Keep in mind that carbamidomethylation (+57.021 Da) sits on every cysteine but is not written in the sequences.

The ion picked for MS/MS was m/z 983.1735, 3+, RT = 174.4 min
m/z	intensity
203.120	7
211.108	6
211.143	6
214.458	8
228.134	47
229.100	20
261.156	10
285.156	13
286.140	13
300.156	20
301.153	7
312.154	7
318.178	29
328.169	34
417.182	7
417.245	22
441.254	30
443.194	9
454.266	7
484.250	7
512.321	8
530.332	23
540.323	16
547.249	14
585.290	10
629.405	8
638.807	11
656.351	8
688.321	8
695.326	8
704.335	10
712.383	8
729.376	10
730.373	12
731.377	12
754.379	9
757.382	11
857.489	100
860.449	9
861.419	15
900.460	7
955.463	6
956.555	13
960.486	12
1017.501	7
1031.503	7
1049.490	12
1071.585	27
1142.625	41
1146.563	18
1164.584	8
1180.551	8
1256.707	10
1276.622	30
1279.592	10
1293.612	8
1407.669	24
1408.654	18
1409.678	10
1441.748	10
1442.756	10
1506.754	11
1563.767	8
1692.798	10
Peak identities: y2 (261.156) | y3 (318.178) | y4 (417.245) | y5 (530.332) | y6 (629.405) | y8 (857.489) | y9 (956.555) | y10 (1071.585) | y11 (1142.625) | y14 (1441.748) | b2 (228.134) | b3 (285.156) | b5 (547.249) | b7 (757.382) | b11 (1276.622) | b11^2+ (638.807) | b12 (1407.669) | b12^2+ (704.335) | b13 (1506.754) | b14 (1563.767) | b15 (1692.798) | y3-NH3 (301.153) | y14-H2O^2+ (712.383) | b2-NH3 (211.108) | b12-H2O^2+ (695.326) | internal PL (211.143) | internal PM (229.100) | internal VGE (286.140) | internal GEI (300.156) | internal DVP (312.154) | internal VPM (328.169) | internal EMVG (417.182) | internal PMVL (441.254) | internal DVPM (443.194) | internal DPLK (454.266) | internal PMVLV (540.323) | internal PLKDFE (730.373) | y14 M+1 (1442.756)
Candidates, best first:
#1 NLGFDPLKDFEMVGEIADVPMVLVGNK, probability 99%
Formula: C133H211N31O40S2; Intensity explained: 73%; Bond coverage: 18 of 26; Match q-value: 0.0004; From protein: Extra-cytoplasmic Solute Receptor (bug, Q1LS60); Neutral mass: 2946.499 Da; Order taken from the database: N1-L2, F4-D5, P6-L7, K8-E11, P20-M21, N26-K27

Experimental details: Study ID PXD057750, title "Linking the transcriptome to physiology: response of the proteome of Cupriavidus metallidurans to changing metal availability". This sample is of Cupriavidus metallidurans CH34 origin. Sample conditions: medium: Tris-buffered mineral salt medium with sodium gluconate. Proteolytic enzyme: trypsin. MS instrument: Orbitrap Exploris 480 | fragmentation: HCD.